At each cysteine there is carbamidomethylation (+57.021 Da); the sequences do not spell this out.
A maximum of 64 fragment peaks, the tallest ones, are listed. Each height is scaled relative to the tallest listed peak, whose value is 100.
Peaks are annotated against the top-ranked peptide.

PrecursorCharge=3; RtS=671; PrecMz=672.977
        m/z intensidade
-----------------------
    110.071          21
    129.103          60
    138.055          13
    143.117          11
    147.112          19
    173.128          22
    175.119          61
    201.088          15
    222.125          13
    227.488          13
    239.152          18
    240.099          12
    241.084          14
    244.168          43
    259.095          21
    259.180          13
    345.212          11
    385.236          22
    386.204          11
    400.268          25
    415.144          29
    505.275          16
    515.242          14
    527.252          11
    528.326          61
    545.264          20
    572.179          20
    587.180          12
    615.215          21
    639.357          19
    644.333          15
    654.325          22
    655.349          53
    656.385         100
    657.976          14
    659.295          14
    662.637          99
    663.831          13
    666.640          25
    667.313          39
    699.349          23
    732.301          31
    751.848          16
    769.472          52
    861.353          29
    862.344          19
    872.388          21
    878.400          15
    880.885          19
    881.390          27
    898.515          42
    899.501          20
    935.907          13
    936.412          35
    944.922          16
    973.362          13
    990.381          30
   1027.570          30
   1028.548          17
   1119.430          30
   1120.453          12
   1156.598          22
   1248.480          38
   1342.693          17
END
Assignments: 129.103 -> y1-H2O; 147.112 -> y1; 239.152 -> b2-H2O; 241.084 -> internal-EE-H2O; 244.168 -> y2; 259.095 -> internal-EE; 385.236 -> y6 2+; 386.204 -> b3; 400.268 -> y3; 505.275 -> y8-H2O 2+; 515.242 -> b4; 528.326 -> y4; 639.357 -> y5-NH3; 656.385 -> y5; 667.313 -> parent-NH3 3+; 732.301 -> b6; 751.848 -> y12 2+; 769.472 -> y6; 861.353 -> b7; 872.388 -> y14-NH3 2+; 878.400 -> b14-H2O 2+; 880.885 -> y14 2+; 881.390 -> y14 2+ iso1; 898.515 -> y7; 935.907 -> b15 2+; 936.412 -> y15-NH3 2+; 944.922 -> y15 2+; 973.362 -> b8-NH3; 990.381 -> b8; 1027.570 -> y8; 1119.430 -> b9; 1156.598 -> y9; 1248.480 -> b10
First choice: KQEECGEEEELQQRPK
How sure: 99%
Other possibilities: none in contention
Modifications: only the fixed ones
From protein: Trichohyalin (TCHH, A0A3Q1LZM5)
Measured neutral mass: 2015.909 Da
Order not shown by the fragments: C5-G6

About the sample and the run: The sample analysed here came from Bos taurus. Recorded for this sample: strain: Holstein; material: rumen epithelium. enzyme=trypsin. Which instrument and fragmentation? Q Exactive HF and HCD.